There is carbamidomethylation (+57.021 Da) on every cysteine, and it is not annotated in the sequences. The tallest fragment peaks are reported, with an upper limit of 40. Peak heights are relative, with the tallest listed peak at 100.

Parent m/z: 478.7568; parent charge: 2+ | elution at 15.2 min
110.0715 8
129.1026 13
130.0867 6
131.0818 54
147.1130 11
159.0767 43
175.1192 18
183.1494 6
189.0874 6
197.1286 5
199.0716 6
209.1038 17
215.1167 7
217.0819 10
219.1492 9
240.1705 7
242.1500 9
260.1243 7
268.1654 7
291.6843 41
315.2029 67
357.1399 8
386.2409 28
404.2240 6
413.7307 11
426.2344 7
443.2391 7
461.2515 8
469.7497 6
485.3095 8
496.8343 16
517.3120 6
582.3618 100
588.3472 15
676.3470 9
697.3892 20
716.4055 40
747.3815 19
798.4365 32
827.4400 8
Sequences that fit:
* SATDPVAPAK: 99%
Mods: none; Elemental formula: C41H69N11O15; Precursor error: +1.7 ppm; Bonds covered: 7 of 9; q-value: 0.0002; Precursor neutral mass: 955.499 Da; Termini: one end was not made by the enzyme; Order not fixed by the main ion series: S1-A2, P8-A9
Annotated peaks: y(1)-H2O at 129.10 | y(1)-NH3 at 130.09 | a(2) at 131.08 | y(1) at 147.11 | b(2) at 159.08 | TD-CO internal at 189.09 | PV internal at 197.13 | TD-H2O internal at 199.07 | TD internal at 217.08 | b(3) at 260.12 | PVA internal at 268.17 | y(6)²⁺ at 291.68 | y(3) at 315.20 | b(4)-H2O at 357.14 | y(4) at 386.24 | y(9)-H2O²⁺ at 426.23 | p-H2O²⁺ at 469.75 | y(5) at 485.31 | y(6) at 582.36 | y(7) at 697.39 | y(8) at 798.44

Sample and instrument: Sampled organism(s): Moorella thermoacetica ATCC 39073. Experimental condition: strain: ATCC 39073. Proteins were subjected to digestion with trypsin. Instrument: Orbitrap Fusion Lumos; fragmentation: HCD.